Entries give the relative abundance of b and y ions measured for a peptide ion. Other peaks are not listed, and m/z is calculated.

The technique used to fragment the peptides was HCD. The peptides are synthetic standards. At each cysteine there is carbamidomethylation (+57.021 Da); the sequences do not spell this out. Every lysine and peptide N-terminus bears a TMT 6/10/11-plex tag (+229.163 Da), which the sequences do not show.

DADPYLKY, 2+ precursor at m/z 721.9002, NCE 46
345.1971,54.0 <b1>
416.2343,22.0 <b2>
531.2612,100.0 <b3>
539.3391,13.0 <y2>
628.3140,11.0 <b4>
652.4232,10.0 <y3>
791.3773,10.0 <b5>
815.4865,4.0 <y4>
904.4614,2.0 <b6>
912.5392,6.0 <y5>

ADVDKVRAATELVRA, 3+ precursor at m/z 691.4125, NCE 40
246.1561,19.0 <y2>
301.2073,34.0 <b1>
345.2245,7.0 <y3>
416.2343,100.0 <b2>
458.3085,58.0 <y4>
494.2974,22.0 <b5(2+)>
515.3027,16.0 <b3>
543.3250,7.0 <y10(2+)>
543.8316,14.0 <b6(2+)>
587.3511,8.0 <y5>
621.8821,10.0 <b7(2+)>
630.3297,94.0 <b4>
657.4007,11.0 <b8(2+)>
688.3988,16.0 <y6>
692.9193,7.0 <b9(2+)>
721.9539,67.0 <y11(2+)>
743.4431,12.0 <b10(2+)>
759.4359,23.0 <y7>
807.9644,75.0 <b11(2+)>
829.0015,29.0 <y13(2+)>
830.4730,33.0 <y8>
864.5065,33.0 <b12(2+)>
886.5150,15.0 <y14(2+)>
914.0406,43.0 <b13(2+)>

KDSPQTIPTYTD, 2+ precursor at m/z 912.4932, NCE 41
134.0448,1.3 <y1>
235.0925,25.0 <y2>
398.1558,7.9 <y3>
558.3267,100.0 <b6(2+)>
587.4281,23.7 <b1>
596.2562,14.5 <y5>
614.8687,18.4 <b7(2+)>
702.4550,82.9 <b2>
789.4871,34.2 <b3>
886.5399,5.3 <b4>
1014.5984,39.5 <b5>
1115.6461,34.2 <b6>
1228.7301,7.9 <b7>

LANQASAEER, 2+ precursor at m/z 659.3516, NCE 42
175.1190,100.0 <y1>
304.1616,68.0 <y2>
343.2543,47.0 <b1>
414.2914,22.0 <b2>
528.3343,23.0 <b3>
591.2733,8.0 <y5>
656.3929,32.0 <b4>
662.3104,13.0 <y6>
727.4300,18.0 <b5>
790.3690,5.0 <y7>
814.4620,15.0 <b6>
885.4991,8.0 <b7>
904.4119,14.0 <y8>
975.4490,31.0 <y9>
1014.5417,13.0 <b8>

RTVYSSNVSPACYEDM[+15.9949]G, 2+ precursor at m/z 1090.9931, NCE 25
223.0747,4.0 <y2>
338.1017,5.0 <y3>
386.2713,2.0 <b1>
467.1442,2.0 <y4>
586.3874,4.0 <b3>
630.2076,6.0 <y5>
696.3777,2.0 <b11(2+)>
749.4507,6.0 <b4>
776.3930,7.0 <b12(2+)>
790.2382,6.0 <y6>
836.4828,2.0 <b5>
857.9246,7.0 <b13(2+)>
922.4459,23.0 <b14(2+)>
923.5148,4.0 <b6>
958.3281,34.0 <y8>
979.9594,100.0 <b15(2+)>
1045.3601,20.0 <y9>
1053.4772,22.0 <b16(2+)>
1136.6261,27.0 <b8>
1223.6582,36.0 <b9>
1391.7480,7.0 <b11>
1551.7787,3.0 <b12>
1714.8420,3.0 <b13>
1843.8846,1.0 <b14>

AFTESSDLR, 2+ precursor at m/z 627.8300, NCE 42
175.1190,31.0 <y1>
288.2030,100.0 <y2>
301.2073,19.0 <b1>
448.2757,10.0 <b2>
549.3234,7.0 <b3>
577.2940,4.0 <y5>
678.3660,8.0 <b4>
765.3980,3.0 <b5>
807.3843,1.0 <y7>
852.4301,1.0 <b6>
954.4527,2.0 <y8>
967.4570,10.0 <b7>
1080.5410,1.0 <b8>

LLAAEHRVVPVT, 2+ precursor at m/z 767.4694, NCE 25
316.1867,43.0 <y3>
343.2543,48.0 <b1>
415.2551,4.0 <y4>
456.3383,29.0 <b2>
510.8112,15.0 <b7(2+)>
527.3754,19.0 <b3>
560.3455,14.0 <b8(2+)>
598.4125,9.0 <b4>
609.8796,100.0 <b9(2+)>
658.4060,12.0 <b10(2+)>
670.4246,4.0 <y6>
707.9402,55.0 <b11(2+)>
727.4551,42.0 <b5>
807.4835,42.0 <y7>
864.5141,2.0 <b6>
936.5261,5.0 <y8>
1007.5632,9.0 <y9>
1078.6003,12.0 <y10>
1119.6836,2.0 <b8>
1191.6844,17.0 <y11>
1218.7520,15.0 <b9>

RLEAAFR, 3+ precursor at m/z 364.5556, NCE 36
161.5973,1.0 <y2(2+)>
175.1190,100.0 <y1>
193.6393,30.0 <b1(2+)>
250.1813,2.0 <b2(2+)>
314.7026,37.0 <b3(2+)>
322.1874,33.0 <y2>
350.2212,26.0 <b4(2+)>
385.7397,30.0 <b5(2+)>
393.2245,54.0 <y3>
464.2616,67.0 <y4>
499.3554,2.0 <b2>
593.3042,24.0 <y5>
628.3979,6.0 <b3>
699.4351,12.0 <b4>
706.3882,23.0 <y6>
770.4722,9.0 <b5>